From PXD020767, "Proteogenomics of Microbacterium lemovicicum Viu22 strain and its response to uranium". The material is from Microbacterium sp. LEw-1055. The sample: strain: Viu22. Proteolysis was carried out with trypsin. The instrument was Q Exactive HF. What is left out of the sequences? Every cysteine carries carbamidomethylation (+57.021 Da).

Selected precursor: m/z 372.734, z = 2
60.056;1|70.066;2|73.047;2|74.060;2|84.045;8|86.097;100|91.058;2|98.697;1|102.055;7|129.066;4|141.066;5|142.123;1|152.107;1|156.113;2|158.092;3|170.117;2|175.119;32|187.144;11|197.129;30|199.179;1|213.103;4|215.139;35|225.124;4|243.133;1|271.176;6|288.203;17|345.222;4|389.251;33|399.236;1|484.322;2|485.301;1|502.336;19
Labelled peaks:
- b2 +TI, 215.14
- b5 +VAV, 484.32
- b2-H2O, 197.13
- a1, 74.06
- a2, 187.14
- L/I immonium, 86.10
Putative IDs:
#1 TIVAVNK | low, 55%
#2 something unlisted | low, 45%